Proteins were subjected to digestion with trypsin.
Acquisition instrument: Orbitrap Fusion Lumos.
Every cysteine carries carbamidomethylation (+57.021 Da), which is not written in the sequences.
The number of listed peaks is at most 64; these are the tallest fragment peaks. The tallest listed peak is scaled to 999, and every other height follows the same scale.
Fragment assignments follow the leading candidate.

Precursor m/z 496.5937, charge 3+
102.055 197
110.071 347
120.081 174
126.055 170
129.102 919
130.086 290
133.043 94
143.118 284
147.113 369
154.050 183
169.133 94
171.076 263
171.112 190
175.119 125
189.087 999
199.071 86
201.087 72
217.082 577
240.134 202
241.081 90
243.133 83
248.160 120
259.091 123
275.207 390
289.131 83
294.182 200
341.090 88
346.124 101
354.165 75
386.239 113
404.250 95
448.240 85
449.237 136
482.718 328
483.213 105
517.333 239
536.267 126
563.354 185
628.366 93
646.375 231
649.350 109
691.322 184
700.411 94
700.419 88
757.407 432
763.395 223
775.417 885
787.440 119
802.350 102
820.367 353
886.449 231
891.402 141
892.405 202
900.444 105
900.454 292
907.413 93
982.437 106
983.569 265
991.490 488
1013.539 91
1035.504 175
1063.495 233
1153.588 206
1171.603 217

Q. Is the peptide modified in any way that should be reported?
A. Nope.

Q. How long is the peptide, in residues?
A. It has 13 residues.

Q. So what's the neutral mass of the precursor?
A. The neutral mass is 1486.759 Da, from (m/z − 1.00728) × 3.

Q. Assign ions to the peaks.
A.
- 102.055: a1
- 110.071: immonium H
- 120.081: immonium F
- 129.102: y1-H2O
- 130.086: y1-NH3
- 133.043: immonium C(cam)
- 147.113: y1
- 189.087: a2
- 199.071: b2-H2O
- 217.082: b2
- 294.182: y2
- 482.718: b9-H2O++
- 483.213: b9-NH3++
- 563.354: y5
- 700.411: y6
- 787.440: y7
- 907.413: b8-H2O
- 982.437: b9
- 983.569: y9
- 1063.495: b10-H2O

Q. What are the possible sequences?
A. ESCKPVSHGVIFK, 99%

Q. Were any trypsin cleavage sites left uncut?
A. No.